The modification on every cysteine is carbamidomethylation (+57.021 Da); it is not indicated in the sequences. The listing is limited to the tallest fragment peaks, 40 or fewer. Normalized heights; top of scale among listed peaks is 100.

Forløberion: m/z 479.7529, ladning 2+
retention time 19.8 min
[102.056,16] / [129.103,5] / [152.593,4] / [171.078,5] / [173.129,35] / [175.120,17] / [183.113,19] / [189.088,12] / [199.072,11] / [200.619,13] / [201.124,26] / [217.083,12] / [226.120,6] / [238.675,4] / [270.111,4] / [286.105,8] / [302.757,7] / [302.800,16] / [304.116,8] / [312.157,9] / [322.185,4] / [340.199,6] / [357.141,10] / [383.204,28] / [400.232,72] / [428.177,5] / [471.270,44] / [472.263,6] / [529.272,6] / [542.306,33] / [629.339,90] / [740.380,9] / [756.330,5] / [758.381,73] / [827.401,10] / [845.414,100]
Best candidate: ISESAAPGAR (99%)
Mass error: +3.4 ppm
Intensity explained: 85%
Bonds covered: 7 of 9
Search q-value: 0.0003
Order not shown by the fragments: P7-A9
Peak identities: 102.056 -> imm. E, 173.129 -> a2, 175.120 -> y1, 183.113 -> b2-H2O, 189.088 -> internal-SE-CO, 199.072 -> internal-SE-H2O, 201.124 -> b2, 217.083 -> internal-SE, 226.120 -> internal-APG, 286.105 -> internal-SES-H2O, 304.116 -> internal-SES, 312.157 -> b3-H2O, 383.204 -> y4-NH3, 400.232 -> y4, 471.270 -> y5, 542.306 -> y6, 629.339 -> y7, 758.381 -> y8, 827.401 -> y9-H2O, 845.414 -> y9

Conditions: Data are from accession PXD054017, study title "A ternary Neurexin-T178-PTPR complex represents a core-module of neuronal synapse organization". The study's record names Mus musculus and Rattus norvegicus. Digestion of the proteins employed trypsin. The technique used to fragment the peptides was HCD.